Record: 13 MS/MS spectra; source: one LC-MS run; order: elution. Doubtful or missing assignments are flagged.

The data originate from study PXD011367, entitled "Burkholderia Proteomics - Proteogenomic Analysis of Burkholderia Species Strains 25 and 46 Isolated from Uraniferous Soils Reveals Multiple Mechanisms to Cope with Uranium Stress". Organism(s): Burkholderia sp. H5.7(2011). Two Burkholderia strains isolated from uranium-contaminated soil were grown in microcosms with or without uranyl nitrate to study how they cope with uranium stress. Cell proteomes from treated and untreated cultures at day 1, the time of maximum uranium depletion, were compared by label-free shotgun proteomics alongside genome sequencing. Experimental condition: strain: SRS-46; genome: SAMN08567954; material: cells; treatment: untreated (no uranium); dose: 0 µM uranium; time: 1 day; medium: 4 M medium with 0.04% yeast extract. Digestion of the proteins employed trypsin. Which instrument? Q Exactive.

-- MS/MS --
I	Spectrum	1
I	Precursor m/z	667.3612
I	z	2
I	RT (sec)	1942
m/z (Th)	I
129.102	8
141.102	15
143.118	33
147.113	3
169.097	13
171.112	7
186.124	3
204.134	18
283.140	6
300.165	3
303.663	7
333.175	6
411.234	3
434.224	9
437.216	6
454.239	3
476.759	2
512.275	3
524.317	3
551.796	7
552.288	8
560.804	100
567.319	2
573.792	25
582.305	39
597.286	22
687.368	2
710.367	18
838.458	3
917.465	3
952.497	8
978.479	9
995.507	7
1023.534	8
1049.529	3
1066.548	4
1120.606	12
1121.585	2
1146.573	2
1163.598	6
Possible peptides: not identified
Measured neutral mass: 1332.708 Da

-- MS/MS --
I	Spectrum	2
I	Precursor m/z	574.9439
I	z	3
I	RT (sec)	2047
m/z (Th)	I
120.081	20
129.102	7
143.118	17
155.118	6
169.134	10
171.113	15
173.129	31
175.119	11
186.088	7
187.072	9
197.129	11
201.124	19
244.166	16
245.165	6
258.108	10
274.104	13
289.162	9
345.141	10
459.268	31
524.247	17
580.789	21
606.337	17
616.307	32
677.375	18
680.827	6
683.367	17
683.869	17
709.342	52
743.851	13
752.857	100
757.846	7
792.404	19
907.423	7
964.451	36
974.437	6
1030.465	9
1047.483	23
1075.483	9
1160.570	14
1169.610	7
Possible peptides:
1. AGGAYAAIDPRYPDER as its M+1 isotope (75%)
Measured neutral mass: 1721.810 Da (M+1 peak)
Marked peaks: y1 (175.119), b3 (186.088), y8++ (524.247), y9++ (580.789), y10++ (616.307), y8-NH3 (1030.465), y8 (1047.483), y9 (1160.570)

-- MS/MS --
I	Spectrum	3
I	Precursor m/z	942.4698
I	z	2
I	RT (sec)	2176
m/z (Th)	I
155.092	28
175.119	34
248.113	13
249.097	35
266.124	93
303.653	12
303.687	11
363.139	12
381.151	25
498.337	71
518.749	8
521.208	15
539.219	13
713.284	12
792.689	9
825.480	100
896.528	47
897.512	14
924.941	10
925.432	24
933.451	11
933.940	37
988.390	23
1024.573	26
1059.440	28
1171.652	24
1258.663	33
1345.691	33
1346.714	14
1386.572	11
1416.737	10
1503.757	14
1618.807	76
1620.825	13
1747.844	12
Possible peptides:
1. HQDSASSFQAPTEPIVR(me) (25%)
2. HQDSASSFQAPTE(me)PIVR (10%)
Measured neutral mass: 1882.925 Da
Marked peaks (top candidate): b2-H2O (248.113), b2-NH3 (249.097), b2 (266.124), b3-H2O (363.139), b3 (381.151), y4 (498.337), b5-H2O (521.208), b5 (539.219), b7 (713.284), y7 (825.480), y8 (896.528), p-H2O++ (933.451), p-NH3++ (933.940), y9 (1024.573), b10 (1059.440), y10 (1171.652), y11 (1258.663), y12 (1345.691), b13 (1386.572), y13 (1416.737), y14 (1503.757), y15 (1618.807)

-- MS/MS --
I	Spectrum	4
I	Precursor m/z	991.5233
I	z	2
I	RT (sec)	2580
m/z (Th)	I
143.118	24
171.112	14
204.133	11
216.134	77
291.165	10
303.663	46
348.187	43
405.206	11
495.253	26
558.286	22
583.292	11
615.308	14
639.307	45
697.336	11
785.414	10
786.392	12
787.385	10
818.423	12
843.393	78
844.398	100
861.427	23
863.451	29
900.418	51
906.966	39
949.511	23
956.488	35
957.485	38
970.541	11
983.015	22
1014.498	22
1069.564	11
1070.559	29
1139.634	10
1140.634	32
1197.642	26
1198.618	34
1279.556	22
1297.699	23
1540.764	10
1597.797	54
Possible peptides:
1. AVSKGD(cam)AVQLIGFGSFGSGK (55%)
2. AVSK(cam)GDAVQLIGFGSFGSGK (15%)
Measured neutral mass: 1981.032 Da
Marked peaks (top candidate): a2 (143.118), b2 (171.112), y2 (204.133), y3 (291.165), y4 (348.187), y5 (495.253), b6 (615.308), y7 (639.307), b8 (785.414), y9 (843.393), y10 (956.488), y10 iso1 (957.485), p-NH3++ (983.015), y11 (1069.564), b11 (1139.634), y12 (1197.642)

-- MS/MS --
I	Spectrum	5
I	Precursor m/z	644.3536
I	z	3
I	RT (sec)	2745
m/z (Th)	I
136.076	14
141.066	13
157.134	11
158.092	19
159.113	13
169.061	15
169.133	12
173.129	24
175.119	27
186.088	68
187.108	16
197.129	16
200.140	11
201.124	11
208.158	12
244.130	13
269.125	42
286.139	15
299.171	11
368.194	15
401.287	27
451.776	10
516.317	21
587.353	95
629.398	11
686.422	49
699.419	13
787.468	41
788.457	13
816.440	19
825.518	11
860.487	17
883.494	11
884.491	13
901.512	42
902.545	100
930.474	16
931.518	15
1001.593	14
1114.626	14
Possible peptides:
1. ANIM(ox)EKLNVNTVADLLR as its M+1 isotope (99%)
Elemental formula: C82H144N24O27S
Calculated mass: 1929.0353 Da
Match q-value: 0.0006
Protein match: Response regulator (styR, A0A095FFG9)
Measured neutral mass: 1930.039 Da (M+1 peak)
Order not fixed by the main ion series: A1-N2, M4-L7
Marked peaks: a2 (158.092), b2-NH3 (169.061), int TV-CO (173.129), y1 (175.119), b2 (186.088), int TV (201.124), int VAD (286.139), b3 (299.171), y3 (401.287), y4 (516.317), y5 (587.353), y6 (686.422), y7 (787.468), y8-H2O (883.494), y8-NH3 (884.491), y8 (901.512), b8 (930.474), y10 (1114.626)

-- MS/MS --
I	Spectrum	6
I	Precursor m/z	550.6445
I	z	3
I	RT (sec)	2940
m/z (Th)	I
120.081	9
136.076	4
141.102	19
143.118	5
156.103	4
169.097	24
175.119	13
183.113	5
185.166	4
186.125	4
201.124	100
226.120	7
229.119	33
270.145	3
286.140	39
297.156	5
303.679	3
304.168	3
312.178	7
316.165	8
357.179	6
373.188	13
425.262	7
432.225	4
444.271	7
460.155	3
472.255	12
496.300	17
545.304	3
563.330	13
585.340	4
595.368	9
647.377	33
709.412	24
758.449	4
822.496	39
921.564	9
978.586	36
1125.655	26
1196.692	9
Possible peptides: unknown
Measured neutral mass: 1648.912 Da

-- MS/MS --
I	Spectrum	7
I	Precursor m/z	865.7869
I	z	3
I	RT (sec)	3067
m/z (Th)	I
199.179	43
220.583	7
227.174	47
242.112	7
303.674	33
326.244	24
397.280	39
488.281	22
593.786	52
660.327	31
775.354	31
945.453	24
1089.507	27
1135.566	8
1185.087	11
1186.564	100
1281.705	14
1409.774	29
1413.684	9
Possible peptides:
1. LIVAIADVSHYVQPGSGLDGDAVE(me)R (35%)
Measured neutral mass: 2594.339 Da
Marked peaks: a2 (199.179), b2 (227.174), int PGS (242.112), b3 (326.244), b4 (397.280), y4 (488.281), y12++ (593.786), y6 (660.327), y7 (775.354), y9 (945.453), y11 (1089.507), y23++ (1185.087), y12 (1186.564), b12 (1281.705), b13 (1409.774), y14 (1413.684)

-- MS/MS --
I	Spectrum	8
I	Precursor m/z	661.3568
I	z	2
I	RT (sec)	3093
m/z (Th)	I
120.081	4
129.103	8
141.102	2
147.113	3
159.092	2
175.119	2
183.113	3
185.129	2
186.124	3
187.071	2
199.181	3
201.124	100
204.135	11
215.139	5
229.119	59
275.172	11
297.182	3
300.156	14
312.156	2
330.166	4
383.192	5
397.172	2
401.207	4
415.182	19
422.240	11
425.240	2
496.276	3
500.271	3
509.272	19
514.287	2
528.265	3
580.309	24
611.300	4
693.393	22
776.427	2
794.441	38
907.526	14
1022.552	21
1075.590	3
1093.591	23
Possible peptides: unassigned
Measured neutral mass: 1320.699 Da

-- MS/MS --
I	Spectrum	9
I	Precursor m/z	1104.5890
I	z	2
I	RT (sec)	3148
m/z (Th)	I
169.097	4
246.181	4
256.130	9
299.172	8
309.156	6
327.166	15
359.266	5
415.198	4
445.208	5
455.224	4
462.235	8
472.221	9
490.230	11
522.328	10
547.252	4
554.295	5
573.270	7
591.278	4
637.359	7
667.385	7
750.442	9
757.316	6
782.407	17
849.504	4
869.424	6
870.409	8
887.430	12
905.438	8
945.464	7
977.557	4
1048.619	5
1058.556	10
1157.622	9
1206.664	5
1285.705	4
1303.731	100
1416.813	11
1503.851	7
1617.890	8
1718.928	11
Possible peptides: unassigned
Measured neutral mass: 2207.163 Da

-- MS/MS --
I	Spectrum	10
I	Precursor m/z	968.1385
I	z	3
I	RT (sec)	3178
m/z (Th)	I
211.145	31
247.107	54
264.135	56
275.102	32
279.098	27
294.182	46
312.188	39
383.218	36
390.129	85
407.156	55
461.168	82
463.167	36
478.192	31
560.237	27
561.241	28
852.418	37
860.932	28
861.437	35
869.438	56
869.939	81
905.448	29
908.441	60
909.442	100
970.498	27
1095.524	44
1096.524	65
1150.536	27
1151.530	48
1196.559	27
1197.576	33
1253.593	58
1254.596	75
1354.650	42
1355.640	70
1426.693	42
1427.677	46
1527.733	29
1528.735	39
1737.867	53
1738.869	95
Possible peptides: no reliable match
Measured neutral mass: 2901.394 Da

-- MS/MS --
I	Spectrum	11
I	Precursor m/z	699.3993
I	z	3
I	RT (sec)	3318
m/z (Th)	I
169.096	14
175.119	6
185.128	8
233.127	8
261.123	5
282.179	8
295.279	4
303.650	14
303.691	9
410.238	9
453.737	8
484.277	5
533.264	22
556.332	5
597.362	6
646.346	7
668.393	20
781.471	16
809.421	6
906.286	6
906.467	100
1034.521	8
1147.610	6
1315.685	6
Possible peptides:
1. (fo)-LTVAALALPALQPYLGEATR (70%)
2. LT(fo)VAALALPALQPYLGEATR (15%)
Measured neutral mass: 2095.176 Da
Marked peaks (top candidate): int PA (169.096), y1 (175.119), int AL (185.128), int PY-CO (233.127), int PY (261.123), int ALP (282.179), int PALQ (410.238), y8++ (453.737), b5 (484.277), y5 (533.264), b6 (597.362), y6 (646.346), b7 (668.393), b8 (781.471), y7 (809.421), y8 (906.467), y9 (1034.521), y10 (1147.610), y12 (1315.685)

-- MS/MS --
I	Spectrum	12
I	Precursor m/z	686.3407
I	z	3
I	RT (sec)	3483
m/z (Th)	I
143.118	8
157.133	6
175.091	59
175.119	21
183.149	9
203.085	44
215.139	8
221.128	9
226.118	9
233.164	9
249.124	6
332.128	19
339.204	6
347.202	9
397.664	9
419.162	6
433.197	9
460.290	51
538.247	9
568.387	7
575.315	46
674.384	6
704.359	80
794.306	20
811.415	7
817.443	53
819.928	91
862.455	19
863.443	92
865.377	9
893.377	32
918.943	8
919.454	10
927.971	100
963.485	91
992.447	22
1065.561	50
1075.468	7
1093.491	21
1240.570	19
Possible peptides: no peptide assigned
Measured neutral mass: 2056.000 Da

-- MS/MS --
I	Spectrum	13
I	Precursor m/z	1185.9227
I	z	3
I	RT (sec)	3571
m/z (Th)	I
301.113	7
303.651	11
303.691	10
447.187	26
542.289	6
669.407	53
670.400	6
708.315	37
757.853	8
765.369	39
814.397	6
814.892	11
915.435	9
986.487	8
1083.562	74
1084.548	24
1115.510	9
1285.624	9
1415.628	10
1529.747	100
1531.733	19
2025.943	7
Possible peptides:
1. TVDFMHALAEGGADVIELGVPFSDPMADGPVIQR as its M+1 isotope (90%)
Elemental formula: C157H244N40O50S2
Calculated mass: 3553.7221 Da
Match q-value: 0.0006
Protein match: Tryptophan synthase alpha chain (trpA, A0A1B4LL43)
Measured neutral mass: 3554.746 Da (M+1 peak)
Order not fixed by the main ion series: T1-L8, G11-D14, E17-V20, P21-F22, S23-D24, P25-D28, G29-R34
Marked peaks: int GGAD (301.113), int PFSD (447.187), y10++ (542.289), y6 (669.407), b14++ (708.315), b15++ (757.853), y14++ (765.369), b16++ (814.397), b16++ iso1 (814.892), b8 (915.435), b9 (986.487), y10 (1083.562), b10 (1115.510), y12 (1285.624), b14 (1415.628), y14 (1529.747)